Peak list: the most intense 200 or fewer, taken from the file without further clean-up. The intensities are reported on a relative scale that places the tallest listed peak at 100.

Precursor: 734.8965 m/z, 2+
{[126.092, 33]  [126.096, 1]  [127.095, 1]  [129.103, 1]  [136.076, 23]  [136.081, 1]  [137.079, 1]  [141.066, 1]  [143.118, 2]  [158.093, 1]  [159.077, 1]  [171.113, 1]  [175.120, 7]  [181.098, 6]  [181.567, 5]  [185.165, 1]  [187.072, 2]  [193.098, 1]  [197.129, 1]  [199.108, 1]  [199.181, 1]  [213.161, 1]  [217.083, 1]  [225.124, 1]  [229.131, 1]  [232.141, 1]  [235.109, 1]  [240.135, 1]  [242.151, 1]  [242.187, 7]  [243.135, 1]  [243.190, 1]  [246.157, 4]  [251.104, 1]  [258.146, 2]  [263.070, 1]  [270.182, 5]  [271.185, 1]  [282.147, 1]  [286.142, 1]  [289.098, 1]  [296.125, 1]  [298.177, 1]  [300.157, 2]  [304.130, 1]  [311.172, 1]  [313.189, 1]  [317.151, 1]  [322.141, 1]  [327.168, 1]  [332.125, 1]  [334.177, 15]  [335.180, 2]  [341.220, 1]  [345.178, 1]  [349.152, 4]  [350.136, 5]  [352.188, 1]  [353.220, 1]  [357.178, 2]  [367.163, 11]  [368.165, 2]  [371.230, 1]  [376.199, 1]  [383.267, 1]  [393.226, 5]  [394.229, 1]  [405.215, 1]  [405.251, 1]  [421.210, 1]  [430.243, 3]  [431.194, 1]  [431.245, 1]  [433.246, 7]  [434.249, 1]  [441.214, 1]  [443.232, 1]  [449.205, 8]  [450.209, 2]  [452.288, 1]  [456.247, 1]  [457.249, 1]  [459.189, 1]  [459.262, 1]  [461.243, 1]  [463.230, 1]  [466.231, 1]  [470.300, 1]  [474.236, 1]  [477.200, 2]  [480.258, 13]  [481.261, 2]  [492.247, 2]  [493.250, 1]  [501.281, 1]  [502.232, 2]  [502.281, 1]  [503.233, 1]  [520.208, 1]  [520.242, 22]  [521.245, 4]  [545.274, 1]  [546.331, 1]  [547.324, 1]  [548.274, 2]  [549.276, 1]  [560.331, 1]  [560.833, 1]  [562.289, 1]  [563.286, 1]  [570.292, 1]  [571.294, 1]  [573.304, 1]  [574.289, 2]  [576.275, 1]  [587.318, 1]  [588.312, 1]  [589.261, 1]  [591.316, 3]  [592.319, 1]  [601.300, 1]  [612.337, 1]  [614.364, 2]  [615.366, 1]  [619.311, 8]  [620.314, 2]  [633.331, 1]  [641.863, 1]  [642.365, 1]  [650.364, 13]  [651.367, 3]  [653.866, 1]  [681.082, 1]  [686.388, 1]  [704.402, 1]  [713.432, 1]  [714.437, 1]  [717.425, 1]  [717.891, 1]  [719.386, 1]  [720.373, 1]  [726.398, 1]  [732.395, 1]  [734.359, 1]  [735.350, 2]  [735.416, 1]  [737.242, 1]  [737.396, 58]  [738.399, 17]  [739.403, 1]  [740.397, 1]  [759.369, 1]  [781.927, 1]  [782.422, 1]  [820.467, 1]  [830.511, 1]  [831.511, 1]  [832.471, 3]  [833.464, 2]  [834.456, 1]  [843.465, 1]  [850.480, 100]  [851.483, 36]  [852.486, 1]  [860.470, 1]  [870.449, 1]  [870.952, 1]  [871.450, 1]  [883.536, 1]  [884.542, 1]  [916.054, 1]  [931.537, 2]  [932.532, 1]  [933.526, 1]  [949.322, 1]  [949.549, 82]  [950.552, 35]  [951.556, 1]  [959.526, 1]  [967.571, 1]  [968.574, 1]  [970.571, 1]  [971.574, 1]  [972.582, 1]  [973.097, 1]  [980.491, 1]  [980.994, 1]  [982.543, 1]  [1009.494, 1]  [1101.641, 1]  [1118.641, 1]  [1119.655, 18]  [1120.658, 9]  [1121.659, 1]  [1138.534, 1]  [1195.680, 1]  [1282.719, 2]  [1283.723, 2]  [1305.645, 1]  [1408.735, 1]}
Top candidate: ADYK[Acetyl]VISK[Acetyl]SFAR
Chance of being right: 90%
Modifications: acetylation on K4 and acetylation on K8
Chemical formula: C67H105N17O20
Calculated mass: 1467.7722 Da
Mass error: +4.3 ppm
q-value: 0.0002
Protein's organism: Saccharomyces cerevisiae
Observed mass: 1467.778 Da
Matched peaks:
175.12,y1
246.16,y2
393.23,y3
480.26,y4
650.36,y5
737.40,y6
850.48,y7
949.55,y8
1119.66,y9
560.33,y9++
1282.72,y10
641.86,y10++
187.07,b2
350.14,b3
520.24,b4
619.31,b5
732.40,b6
158.09,y1-NH3
229.13,y2-NH3
376.20,y3-NH3
463.23,y4-NH3
633.33,y5-NH3
719.39,y6-H2O
720.37,y6-NH3
832.47,y7-H2O
931.54,y8-H2O
1101.64,y9-H2O
332.13,b3-H2O
502.23,b4-H2O
601.30,b5-H2O
159.08,a2
322.14,a3
492.25,a4
591.32,a5
704.40,a6
185.17,VI-CO internal
213.16,VI internal
235.11,SF internal
240.14,SK[Acetyl]-H2O internal
242.19,K[Acetyl]V-CO internal
258.15,SK[Acetyl] internal
270.18,K[Acetyl]V internal
327.17,SK[Acetyl]S-H2O internal
334.18,YK[Acetyl] internal
345.18,SK[Acetyl]S internal
353.22,ISK[Acetyl]-H2O internal
371.23,ISK[Acetyl] internal
383.27,K[Acetyl]VI internal
405.22,K[Acetyl]SF internal
433.25,YK[Acetyl]V internal
449.21,DYK[Acetyl] internal
470.30,K[Acetyl]VIS internal
546.33,YK[Acetyl]VI internal
548.27,DYK[Acetyl]V internal
126.09,immonium K(ac)-NH3
136.08,immonium Y
143.12,immonium K(ac)
127.10,immonium K(ac)-NH3 isotope
137.08,immonium Y isotope
243.19,K[Acetyl]V-CO internal isotope
271.19,K[Acetyl]V internal isotope
335.18,YK[Acetyl] internal isotope
394.23,y3 isotope
434.25,YK[Acetyl]V internal isotope
450.21,DYK[Acetyl] internal isotope
481.26,y4 isotope
493.25,a4 isotope
503.23,b4-H2O isotope
521.25,b4 isotope
549.28,DYK[Acetyl]V internal isotope
560.83,y9++ isotope
592.32,a5 isotope
620.31,b5 isotope
651.37,y5 isotope
738.40,y6 isotope
739.40,y6 2nd isotope
851.48,y7 isotope
852.49,y7 2nd isotope
932.53,y8-H2O isotope
950.55,y8 isotope
951.56,y8 2nd isotope
1120.66,y9 isotope
1121.66,y9 2nd isotope
1283.72,y10 isotope

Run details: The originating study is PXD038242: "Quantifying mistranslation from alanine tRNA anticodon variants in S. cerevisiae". Sample source (organism): Saccharomyces cerevisiae. Recorded for this sample: material: cells; medium: medium lacking leucine and uracil. Digest: trypsin. MS instrument: Orbitrap Eclipse | fragmentation: HCD.